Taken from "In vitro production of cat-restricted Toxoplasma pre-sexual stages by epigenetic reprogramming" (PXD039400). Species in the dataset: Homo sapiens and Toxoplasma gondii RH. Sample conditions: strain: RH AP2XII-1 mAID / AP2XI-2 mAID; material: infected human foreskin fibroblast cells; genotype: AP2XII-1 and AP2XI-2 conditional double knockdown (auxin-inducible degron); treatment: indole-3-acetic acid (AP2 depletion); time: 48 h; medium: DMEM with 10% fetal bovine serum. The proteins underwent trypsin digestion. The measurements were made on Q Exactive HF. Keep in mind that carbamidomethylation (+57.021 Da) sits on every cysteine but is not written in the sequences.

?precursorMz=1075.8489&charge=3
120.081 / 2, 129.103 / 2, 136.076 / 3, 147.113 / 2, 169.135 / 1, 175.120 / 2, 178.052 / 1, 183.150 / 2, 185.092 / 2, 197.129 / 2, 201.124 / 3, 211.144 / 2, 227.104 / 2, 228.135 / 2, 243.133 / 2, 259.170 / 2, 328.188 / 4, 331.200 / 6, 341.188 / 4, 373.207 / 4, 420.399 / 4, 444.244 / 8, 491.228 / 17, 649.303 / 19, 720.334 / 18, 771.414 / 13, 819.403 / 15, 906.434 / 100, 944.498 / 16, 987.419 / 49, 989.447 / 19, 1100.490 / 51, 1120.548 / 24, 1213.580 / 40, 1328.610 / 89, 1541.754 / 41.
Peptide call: SSRPSNQDDLLDVLSDDFTTLSVASACPSK (probable)
Precursor error: +3.3 ppm
Explained intensity: 73%
Bonds covered: 11 of 29
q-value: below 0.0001
Organism: Toxoplasma gondii
Residues the ladder does not order: S1-D9, V13-L21, S25-A26, P28-S29
Annotated peaks: 120.081 [F immonium] | 129.103 [y1-H2O+] | 147.113 [y1+] | 185.092 [internal PS] | 201.124 [internal LS] | 328.188 [internal LDV] | 331.200 [y3+] | 491.228 [y4+] | 649.303 [y6+] | 720.334 [y7+] | 819.403 [y8+] | 906.434 [y9+] | 987.419 [b9+] | 1100.490 [b10+] | 1213.580 [b11+] | 1328.610 [b12+]